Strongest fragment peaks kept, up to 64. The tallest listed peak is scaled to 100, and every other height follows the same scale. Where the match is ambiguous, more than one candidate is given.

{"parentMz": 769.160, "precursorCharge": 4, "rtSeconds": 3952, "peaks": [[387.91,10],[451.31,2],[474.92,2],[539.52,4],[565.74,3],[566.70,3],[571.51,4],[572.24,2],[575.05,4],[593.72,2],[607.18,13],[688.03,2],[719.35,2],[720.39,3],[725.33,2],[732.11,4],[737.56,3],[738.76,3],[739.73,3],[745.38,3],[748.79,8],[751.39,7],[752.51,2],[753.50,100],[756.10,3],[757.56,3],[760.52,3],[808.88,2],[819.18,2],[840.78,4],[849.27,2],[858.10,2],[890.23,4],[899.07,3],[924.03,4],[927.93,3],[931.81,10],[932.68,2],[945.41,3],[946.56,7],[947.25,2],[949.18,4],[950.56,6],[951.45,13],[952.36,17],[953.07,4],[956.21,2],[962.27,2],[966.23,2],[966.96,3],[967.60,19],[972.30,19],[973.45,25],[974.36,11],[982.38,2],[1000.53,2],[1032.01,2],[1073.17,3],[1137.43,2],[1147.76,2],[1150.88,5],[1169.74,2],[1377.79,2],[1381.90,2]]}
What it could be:
- [TMTpro]-K[TMTpro]M[Oxidation]QEAPESATVIFAGDTNLRDR - 0.90
Mods: a TMTpro tag on the N-terminus, a TMTpro tag on K1 and oxidation on M2 | Molecular formula: C119[13C]14H219N33[15N]4O43S | Theoretical neutral mass: 3072.6159 Da | Matched intensity: 11% | Backbone bonds with an ion: 5 of 21 | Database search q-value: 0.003 | Organism: Homo sapiens | Measured neutral mass: 3072.611 Da
Assigned peaks:
387.91: y6(2+)
931.81: y17(2+)
966.96: y18(2+)
737.56: b1
607.18: b5(2+)
899.07: b11(2+)
1000.53: y9-NH3

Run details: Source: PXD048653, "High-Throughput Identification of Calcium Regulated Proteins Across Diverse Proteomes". Sample origin: Homo sapiens. Proteome integral solubility alteration (PISA) thermal stability assays were used to find proteins whose thermostability changes with calcium, across human cell lysate, yeast lysate and mouse mitochondria. In these runs, HEK293T lysates treated with EGTA, calcium, magnesium or calcium plus magnesium were heated over a 42-62 °C gradient, and the soluble fractions were TMTpro-multiplexed and fractionated. The sample: strain: HEK293T; material: cell lysate, soluble fraction after heating; treatment: thermal gradient 42-62 °C (PISA); fraction: 3. Cleaved with trypsin. Setup: Orbitrap Eclipse, CID. Fragment tolerance: 0.5 m/z.